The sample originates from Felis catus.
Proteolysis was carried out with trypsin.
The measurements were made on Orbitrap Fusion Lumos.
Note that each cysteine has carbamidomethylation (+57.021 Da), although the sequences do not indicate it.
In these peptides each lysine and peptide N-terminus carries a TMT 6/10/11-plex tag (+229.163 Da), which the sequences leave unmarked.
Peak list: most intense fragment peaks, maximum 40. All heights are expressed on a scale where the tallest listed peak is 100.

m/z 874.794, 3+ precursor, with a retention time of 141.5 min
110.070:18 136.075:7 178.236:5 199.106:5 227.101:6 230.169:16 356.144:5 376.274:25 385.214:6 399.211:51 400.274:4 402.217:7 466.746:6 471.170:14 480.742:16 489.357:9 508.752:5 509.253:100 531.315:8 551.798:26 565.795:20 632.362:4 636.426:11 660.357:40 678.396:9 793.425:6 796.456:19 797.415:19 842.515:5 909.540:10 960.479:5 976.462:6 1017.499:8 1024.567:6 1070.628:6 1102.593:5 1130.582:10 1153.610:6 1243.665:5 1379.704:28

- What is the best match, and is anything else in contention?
  AVMEHYGLIPEEDICFIK - 99%

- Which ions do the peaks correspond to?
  {"b7++": 509.253, "b5++": 399.211, "b4": 660.357, "y9": 1379.704, "y1": 376.274, "b8++": 565.795, "b5": 797.415, "y4": 796.456, "immonium H": 110.070, "cleaved tag": 230.169, "b6++": 480.742, "PEED internal": 471.170, "y3": 636.426, "b8": 1130.582, "y5": 909.540, "y2": 489.357, "b7": 1017.499, "b3": 531.315, "immonium Y": 136.075, "y7": 1153.610, "y6": 1024.567, "PE internal": 227.101, "b6": 960.479, "a8": 1102.593, "PE-CO internal": 199.106, "b9": 1243.665, "PEE internal": 356.144, "b2": 400.274, "a4": 632.362}

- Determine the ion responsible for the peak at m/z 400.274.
  At m/z 400.274: b2, corresponding to the first 2 residues (AV), charge 1+.

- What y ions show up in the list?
  y1, y2, y3, y4, y5, y6, y7 and y9.